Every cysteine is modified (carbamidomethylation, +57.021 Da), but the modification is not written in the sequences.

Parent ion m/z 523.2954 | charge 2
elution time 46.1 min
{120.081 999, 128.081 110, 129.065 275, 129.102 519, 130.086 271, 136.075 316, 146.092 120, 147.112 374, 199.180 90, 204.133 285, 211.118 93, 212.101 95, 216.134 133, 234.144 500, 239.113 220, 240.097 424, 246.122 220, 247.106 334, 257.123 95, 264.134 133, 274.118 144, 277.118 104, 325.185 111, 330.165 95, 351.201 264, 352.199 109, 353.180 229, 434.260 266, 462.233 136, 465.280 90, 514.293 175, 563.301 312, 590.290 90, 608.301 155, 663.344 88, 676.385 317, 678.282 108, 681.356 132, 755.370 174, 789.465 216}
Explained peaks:
y1+	147.112
y2+	234.144
y4+	434.260
y5+	563.301
y6+	676.385
y7+	789.465
b2+	257.123
y1-H2O+	129.102
y1-NH3+	130.086
y2-H2O+	216.134
b2-H2O+	239.113
b2-NH3+	240.097
b3-H2O+	352.199
b3-NH3+	353.180
b4-H2O+	465.280
b6-H2O+	681.356
precursor-H2O++	514.293
internal LES	330.165
Peptide call: QQLLESLSK
P(correct): 99%
Other possibilities: -
PTMs: none; Chemical formula: C45H80N12O16; Calculated monoisotopic mass: 1044.5815 Da; Precursor mass error: -5.0 ppm; Intensity explained: 50%; Bond coverage: 6 of 8; Source protein: Centrosomal protein of 55 kDa (Cep55, Q8BT07); Location: 115-123; Neutral mass: 1044.576 Da

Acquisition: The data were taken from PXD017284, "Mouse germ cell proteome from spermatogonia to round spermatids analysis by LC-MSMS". Taxonomy: Mus musculus. The sample: material: male germ cells; fraction: fraction 2. Digestion was done with trypsin. Spectra from Q Exactive HF, fragmentation method HCD.